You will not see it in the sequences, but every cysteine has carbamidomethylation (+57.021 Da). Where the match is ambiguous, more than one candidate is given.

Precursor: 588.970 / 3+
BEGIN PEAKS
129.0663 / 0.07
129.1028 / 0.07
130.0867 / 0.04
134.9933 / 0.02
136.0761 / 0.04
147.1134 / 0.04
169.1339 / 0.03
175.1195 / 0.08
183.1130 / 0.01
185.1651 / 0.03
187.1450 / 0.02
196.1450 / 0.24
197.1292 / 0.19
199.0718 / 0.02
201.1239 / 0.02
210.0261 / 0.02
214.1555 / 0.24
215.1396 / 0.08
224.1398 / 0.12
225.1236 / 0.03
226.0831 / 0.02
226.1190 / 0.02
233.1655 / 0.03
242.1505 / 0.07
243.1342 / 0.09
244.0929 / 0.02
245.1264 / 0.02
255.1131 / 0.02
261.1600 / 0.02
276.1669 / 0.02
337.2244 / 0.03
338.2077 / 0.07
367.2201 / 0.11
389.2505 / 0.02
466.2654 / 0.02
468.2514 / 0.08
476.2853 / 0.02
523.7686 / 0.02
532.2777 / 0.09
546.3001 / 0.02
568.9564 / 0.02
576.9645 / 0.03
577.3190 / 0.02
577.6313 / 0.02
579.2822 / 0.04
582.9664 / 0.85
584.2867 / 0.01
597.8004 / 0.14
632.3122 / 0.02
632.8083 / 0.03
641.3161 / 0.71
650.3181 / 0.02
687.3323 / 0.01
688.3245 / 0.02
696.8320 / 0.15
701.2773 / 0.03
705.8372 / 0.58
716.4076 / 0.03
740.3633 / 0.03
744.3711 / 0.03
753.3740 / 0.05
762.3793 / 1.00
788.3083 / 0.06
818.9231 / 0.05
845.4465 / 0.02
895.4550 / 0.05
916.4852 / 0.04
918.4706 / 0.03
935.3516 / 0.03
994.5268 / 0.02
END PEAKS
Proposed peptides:
* QILESMQSDRTTISR (99%)
Chemical formula: C71H125N23O27S
Theoretical neutral mass: 1763.8836 Da
Explained intensity: 80%
Backbone bonds with an ion: 10 of 14
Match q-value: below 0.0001
Precursor neutral mass: 1763.888 Da
Order taken from the database: S8-D9, R10-T11, T12-S14
Fragment matches: 175.1195 [y1+ +R]; 476.2853 [y4+ +TIS]; 367.2201 [y6++ +RT]; 468.2514 [y8++ +SD]; 532.2777 [y9++ +Q]; 597.8004 [y10++ +M]; 641.3161 [y11++ +S]; 705.8372 [y12++ +E]; 762.3793 [y13++ +L]; 818.9231 [y14++ +I]; 242.1505 [b2+ +QI]; 245.1264 [y2-NH3+]; 716.4076 [y6-NH3+]; 918.4706 [y8-NH3+]; 523.7686 [y9-NH3++]; 632.3122 [y11-H2O++]; 632.8083 [y11-NH3++]; 696.8320 [y12-H2O++]; 753.3740 [y13-H2O++]; 224.1398 [b2-H2O+]; 225.1236 [b2-NH3+]; 337.2244 [b3-H2O+]; 338.2077 [b3-NH3+]; 466.2654 [b4-H2O+]; 214.1555 [a2+]; 582.9664 [precursor-H2O+++]; 183.1130 [int IS-H2O]; 187.1450 [int TI-CO]; 197.1292 [int TI-H2O]; 201.1239 [int IS]; 215.1396 [int TI]; 243.1342 [int LE]

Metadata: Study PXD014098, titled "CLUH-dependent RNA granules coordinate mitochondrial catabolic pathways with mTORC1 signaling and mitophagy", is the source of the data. The sample derives from Mus musculus. Recorded for this sample: material: primary hepatocytes; genotype: liver-specific Cluh knockout. Proteins were digested with trypsin. Fragmentation: HCD; instrument: Q Exactive.